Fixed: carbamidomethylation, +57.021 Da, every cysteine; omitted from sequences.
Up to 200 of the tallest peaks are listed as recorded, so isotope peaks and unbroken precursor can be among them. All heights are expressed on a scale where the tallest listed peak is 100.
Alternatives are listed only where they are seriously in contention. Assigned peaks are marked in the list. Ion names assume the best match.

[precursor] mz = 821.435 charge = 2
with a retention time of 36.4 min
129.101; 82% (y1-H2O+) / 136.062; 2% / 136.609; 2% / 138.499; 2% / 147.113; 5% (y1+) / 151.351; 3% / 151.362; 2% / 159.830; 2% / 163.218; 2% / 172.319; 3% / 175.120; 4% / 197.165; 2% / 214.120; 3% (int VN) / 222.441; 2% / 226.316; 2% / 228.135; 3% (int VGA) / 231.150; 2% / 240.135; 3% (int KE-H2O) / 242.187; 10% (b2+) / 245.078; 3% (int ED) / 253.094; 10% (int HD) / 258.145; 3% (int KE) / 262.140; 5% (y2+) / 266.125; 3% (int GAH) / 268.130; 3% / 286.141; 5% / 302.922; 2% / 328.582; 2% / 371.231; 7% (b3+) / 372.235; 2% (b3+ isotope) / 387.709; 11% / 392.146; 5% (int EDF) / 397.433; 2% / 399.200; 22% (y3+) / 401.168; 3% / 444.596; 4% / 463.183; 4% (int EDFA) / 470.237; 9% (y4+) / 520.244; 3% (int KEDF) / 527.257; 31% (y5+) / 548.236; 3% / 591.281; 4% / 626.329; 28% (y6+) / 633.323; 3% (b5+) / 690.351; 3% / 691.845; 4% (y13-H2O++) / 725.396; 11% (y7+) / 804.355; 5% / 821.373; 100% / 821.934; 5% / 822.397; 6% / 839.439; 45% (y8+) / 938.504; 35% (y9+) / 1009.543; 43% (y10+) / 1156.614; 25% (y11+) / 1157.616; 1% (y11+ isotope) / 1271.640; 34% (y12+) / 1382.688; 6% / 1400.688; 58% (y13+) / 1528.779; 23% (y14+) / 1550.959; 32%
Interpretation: IKEDFAVNVVGAHDK, almost certain
Modifications: none
Chemical formula: C73H116N20O23
Intensity explained: 70%
Bond coverage: 14 of 14
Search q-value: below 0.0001
Observed mass: 1640.855 Da

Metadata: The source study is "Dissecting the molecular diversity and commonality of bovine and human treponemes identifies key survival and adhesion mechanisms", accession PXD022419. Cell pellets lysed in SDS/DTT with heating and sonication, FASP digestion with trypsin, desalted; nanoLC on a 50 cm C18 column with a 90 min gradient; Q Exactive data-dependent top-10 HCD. Digest: trypsin. Mass spectrometer: Q Exactive.